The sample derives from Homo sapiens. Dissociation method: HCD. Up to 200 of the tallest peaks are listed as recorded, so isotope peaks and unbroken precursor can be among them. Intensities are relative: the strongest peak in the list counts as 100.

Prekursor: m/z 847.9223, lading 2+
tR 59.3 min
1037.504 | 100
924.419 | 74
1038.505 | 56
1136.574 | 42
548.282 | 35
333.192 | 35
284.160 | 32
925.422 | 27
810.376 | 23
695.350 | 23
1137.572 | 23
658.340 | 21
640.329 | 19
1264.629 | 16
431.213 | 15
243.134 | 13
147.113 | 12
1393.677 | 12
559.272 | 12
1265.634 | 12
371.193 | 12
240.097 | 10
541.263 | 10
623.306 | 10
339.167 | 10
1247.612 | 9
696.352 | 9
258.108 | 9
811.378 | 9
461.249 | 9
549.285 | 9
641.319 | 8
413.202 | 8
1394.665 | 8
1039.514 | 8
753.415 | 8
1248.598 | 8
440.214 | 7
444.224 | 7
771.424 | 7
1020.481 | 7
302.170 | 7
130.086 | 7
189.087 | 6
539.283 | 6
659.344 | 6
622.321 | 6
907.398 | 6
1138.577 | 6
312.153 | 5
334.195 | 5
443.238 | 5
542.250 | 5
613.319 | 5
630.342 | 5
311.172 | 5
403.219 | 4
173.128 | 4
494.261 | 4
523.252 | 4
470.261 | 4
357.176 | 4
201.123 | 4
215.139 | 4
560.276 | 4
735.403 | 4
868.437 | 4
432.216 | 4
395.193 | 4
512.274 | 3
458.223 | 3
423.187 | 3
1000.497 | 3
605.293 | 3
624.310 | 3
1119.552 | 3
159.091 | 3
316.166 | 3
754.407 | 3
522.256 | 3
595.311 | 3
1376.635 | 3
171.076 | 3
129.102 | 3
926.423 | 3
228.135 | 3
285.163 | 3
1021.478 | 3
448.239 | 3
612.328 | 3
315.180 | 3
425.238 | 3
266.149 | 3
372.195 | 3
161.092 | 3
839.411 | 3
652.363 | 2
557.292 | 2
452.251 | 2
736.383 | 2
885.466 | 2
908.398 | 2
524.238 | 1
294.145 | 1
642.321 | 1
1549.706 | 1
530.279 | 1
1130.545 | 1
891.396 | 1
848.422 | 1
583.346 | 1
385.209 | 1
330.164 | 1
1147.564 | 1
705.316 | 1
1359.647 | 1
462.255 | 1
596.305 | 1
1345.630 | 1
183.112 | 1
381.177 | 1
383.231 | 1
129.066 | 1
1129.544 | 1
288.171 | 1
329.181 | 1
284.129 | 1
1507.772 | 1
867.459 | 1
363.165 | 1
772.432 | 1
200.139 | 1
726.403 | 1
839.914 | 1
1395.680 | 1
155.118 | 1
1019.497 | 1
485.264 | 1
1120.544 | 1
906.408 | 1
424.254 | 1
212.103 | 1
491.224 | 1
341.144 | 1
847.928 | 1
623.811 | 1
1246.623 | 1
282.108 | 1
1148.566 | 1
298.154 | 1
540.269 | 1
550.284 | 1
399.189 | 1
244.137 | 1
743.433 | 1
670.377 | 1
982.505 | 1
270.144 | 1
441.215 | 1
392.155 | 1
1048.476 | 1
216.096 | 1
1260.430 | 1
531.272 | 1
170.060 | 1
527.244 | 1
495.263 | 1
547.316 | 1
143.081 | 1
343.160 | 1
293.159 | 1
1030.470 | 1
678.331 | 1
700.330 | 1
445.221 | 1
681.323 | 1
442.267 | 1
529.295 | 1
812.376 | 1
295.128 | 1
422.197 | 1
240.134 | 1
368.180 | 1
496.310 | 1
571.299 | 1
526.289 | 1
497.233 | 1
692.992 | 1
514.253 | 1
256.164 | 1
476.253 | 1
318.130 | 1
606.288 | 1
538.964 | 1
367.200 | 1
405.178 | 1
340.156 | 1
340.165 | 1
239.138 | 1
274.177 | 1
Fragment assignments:
ion	m/z
y1	147.113
y2	333.192
y3	461.249
y4	548.282
y5	695.350
y6	810.376
y7	924.419
y8	1037.504
y9	1136.574
y10	1264.629
y11	1393.677
b2	189.087
b3	302.170
b4	431.213
b5	559.272
b6	658.340
b7	771.424
b8	885.466
b9	1000.497
b10	1147.564
y1-H2O	129.102
y1-NH3	130.086
y2-H2O	315.180
y2-NH3	316.166
y3-H2O	443.238
y3-NH3	444.224
y7-H2O	906.408
y7-NH3	907.398
y8-H2O	1019.497
y8-NH3	1020.481
y9-NH3	1119.552
y10-H2O	1246.623
y10-NH3	1247.612
y11-NH3	1376.635
b2-H2O	171.076
b3-H2O	284.160
b4-H2O	413.202
b5-H2O	541.263
b5-NH3	542.250
b6-H2O	640.329
b6-NH3	641.319
b7-H2O	753.415
b8-H2O	867.459
b8-NH3	868.437
b10-H2O	1129.544
b10-NH3	1130.545
b12-NH3	1345.630
a2	161.092
a3	274.177
a4	403.219
a6	630.342
a7	743.433
precursor-NH3++	839.411
precursor++	847.928
int SI-CO	173.128
int SI-H2O	183.112
int QV-CO	200.139
int SI	201.123
int IE-CO	215.139
int SQ	216.096
int QV	228.135
int EQ-H2O	240.097
int IE	243.134
int EQ	258.108
int SIE-H2O	312.153
int SIE	330.164
int EQV-H2O	339.167
int LND	343.160
int EQV	357.176
int FSQ	363.165
int IEQ	371.193
int SIEQ	458.223
int IEQV	470.261
immonium W	159.091
int IE isotope	244.137
b3-H2O isotope	285.163
y2 isotope	334.195
int IEQ isotope	372.195
b4 isotope	432.216
y3 isotope	462.255
y4 isotope	549.285
y4 2nd isotope	550.284
b5 isotope	560.276
b6-NH3 isotope	642.321
b6 isotope	659.344
y5 isotope	696.352
b7 isotope	772.432
y6 isotope	811.378
y6 2nd isotope	812.376
precursor-NH3++ isotope	839.914
precursor++ isotope	848.422
y7-NH3 isotope	908.398
y7 isotope	925.422
y7 2nd isotope	926.423
y8-NH3 isotope	1021.478
y8 isotope	1038.505
y8 2nd isotope	1039.514
y9 isotope	1137.572
y9 2nd isotope	1138.577
b10 isotope	1148.566
y10 isotope	1265.634
Proposed peptide: TSIEQVLNDFSQWK
Posterior probability: 99%
PTMs: none
Monoisotopic mass: 1693.8312 Da
Matched intensity: 83%
Backbone bonds with an ion: 12 of 13
Organism: Homo sapiens
Measured neutral mass: 1693.830 Da